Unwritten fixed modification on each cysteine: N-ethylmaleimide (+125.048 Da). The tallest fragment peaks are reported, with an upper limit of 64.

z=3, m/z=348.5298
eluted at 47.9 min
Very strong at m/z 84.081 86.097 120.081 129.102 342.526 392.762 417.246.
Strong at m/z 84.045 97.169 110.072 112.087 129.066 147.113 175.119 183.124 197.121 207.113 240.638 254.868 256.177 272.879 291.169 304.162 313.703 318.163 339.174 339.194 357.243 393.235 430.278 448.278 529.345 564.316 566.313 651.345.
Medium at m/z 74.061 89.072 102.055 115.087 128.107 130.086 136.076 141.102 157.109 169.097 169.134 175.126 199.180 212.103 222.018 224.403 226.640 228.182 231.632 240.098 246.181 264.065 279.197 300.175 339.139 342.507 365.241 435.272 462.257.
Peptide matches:
* RVHSFLER 0.99
Mods: none | Calculated monoisotopic mass: 1042.5672 Da | Precursor error: +0.3 ppm | Bond coverage: 6 of 7 | From protein: Possible lysine-specific histone demethylase 1 (Su(var)3-3, Q9VW97) | Position in protein: 237-244 | Neutral mass: 1042.568 Da | Order not fixed by the main ion series: R1-V2
Assignments: 175.12 (y1) | 304.16 (y2) | 417.25 (y3) | 564.32 (y4) | 651.35 (y5) | 256.18 (b2) | 393.24 (b3) | 197.12 (b3^2) | 240.64 (b4^2) | 157.11 (y1-H2O) | 120.08 (b2-NH3^2) | 462.26 (b4-H2O) | 231.63 (b4-H2O^2) | 228.18 (a2) | 365.24 (a3) | 342.53 (parent-H2O^3) | 84.05 (imm. E-H2O) | 86.10 (imm. L/I) | 102.06 (imm. E) | 110.07 (imm. H) | 112.09 (imm. R-NH3)

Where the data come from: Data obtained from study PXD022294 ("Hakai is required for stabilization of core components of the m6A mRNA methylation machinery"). Organism of origin: Drosophila melanogaster. Conditions of this sample: strain: S2R+; material: cells; genotype: control knockdown (lacZ dsRNA). Protease for the digest: trypsin. Acquisition details: instrument Q Exactive Plus, fragmentation HCD.